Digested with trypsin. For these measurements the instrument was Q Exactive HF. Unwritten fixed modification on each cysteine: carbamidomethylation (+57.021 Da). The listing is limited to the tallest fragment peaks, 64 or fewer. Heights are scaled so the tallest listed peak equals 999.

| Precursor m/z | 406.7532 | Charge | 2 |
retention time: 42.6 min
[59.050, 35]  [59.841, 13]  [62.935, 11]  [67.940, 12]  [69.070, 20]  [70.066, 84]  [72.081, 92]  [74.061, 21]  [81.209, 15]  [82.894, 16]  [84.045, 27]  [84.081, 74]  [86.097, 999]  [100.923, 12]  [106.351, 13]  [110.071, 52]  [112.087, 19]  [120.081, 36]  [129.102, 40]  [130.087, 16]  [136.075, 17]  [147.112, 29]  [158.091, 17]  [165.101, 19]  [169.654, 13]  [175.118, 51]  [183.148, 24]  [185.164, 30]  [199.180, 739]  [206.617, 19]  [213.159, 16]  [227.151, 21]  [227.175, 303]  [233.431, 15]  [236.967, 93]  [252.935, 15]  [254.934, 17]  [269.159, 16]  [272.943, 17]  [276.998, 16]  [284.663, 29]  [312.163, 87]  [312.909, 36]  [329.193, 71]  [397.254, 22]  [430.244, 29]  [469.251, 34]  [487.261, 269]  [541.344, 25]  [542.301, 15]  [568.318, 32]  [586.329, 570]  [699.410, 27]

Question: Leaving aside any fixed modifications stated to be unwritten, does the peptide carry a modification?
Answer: No modifications to list.

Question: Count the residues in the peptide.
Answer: Residues: 7.

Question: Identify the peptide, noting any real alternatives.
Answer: IKELGPR
How sure: 85%

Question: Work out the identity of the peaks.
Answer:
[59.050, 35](?)  [59.841, 13](?)  [62.935, 11](?)  [67.940, 12](?)  [69.070, 20](?)  [70.066, 84](imm. P)  [72.081, 92](?)  [74.061, 21](?)  [81.209, 15](?)  [82.894, 16](?)  [84.045, 27](imm. E-H2O)  [84.081, 74](imm. K-NH3)  [86.097, 999](imm. L/I)  [100.923, 12](?)  [106.351, 13](?)  [110.071, 52](?)  [112.087, 19](imm. R-NH3)  [120.081, 36](?)  [129.102, 40](?)  [130.087, 16](?)  [136.075, 17](?)  [147.112, 29](?)  [158.091, 17](y1-NH3+)  [165.101, 19](?)  [169.654, 13](?)  [175.118, 51](y1+)  [183.148, 24](?)  [185.164, 30](?)  [199.180, 739](?)  [206.617, 19](?)  [213.159, 16](?)  [227.151, 21](?)  [227.175, 303](?)  [233.431, 15](?)  [236.967, 93](?)  [252.935, 15](?)  [254.934, 17](?)  [269.159, 16](?)  [272.943, 17](?)  [276.998, 16](?)  [284.663, 29](?)  [312.163, 87](y3-NH3+)  [312.909, 36](?)  [329.193, 71](y3+)  [397.254, 22](?)  [430.244, 29](?)  [469.251, 34](?)  [487.261, 269](?)  [541.344, 25](b5+)  [542.301, 15](?)  [568.318, 32](?)  [586.329, 570](?)  [699.410, 27](y6+)

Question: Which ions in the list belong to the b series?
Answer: b5.